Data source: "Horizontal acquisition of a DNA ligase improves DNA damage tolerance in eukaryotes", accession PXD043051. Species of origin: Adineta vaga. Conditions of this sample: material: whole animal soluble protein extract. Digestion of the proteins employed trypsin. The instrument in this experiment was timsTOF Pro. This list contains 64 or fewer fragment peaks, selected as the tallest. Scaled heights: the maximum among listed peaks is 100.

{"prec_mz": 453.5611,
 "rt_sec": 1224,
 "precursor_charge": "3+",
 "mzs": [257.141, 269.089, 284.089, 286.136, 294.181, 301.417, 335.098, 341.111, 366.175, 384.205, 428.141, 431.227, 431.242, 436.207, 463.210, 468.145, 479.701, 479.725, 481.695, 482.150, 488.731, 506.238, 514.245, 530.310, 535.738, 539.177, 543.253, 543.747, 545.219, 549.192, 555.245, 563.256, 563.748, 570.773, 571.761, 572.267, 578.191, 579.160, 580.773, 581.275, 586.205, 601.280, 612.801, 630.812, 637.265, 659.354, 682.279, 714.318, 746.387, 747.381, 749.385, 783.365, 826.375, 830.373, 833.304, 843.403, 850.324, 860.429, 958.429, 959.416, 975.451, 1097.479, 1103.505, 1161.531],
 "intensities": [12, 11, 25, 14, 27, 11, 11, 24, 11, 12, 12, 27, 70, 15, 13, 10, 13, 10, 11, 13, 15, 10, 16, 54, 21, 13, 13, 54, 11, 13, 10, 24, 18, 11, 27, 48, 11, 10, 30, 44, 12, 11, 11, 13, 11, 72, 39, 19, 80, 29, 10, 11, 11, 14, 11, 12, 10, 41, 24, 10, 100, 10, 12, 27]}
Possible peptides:
- VVGQDNSEVHFK: confident, 99%
Formula: C59H91N17O20
Calculated monoisotopic mass: 1357.6626 Da
Explained intensity: 45%
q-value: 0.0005
Residues the ladder does not order: F11-K12
Interpreted peaks: 294.18 [y2], 366.18 [int(EVH)], 384.21 [int(VHF)], 431.24 [y3], 530.31 [y4], 543.25 [y9-18^2+], 543.75 [y9-17^2+], 571.76 [y10-18^2+], 580.77 [y10^2+], 659.35 [y5], 746.39 [y6], 843.40 [y7-17], 860.43 [y7], 958.43 [y8-17], 975.45 [y8], 1103.51 [y9]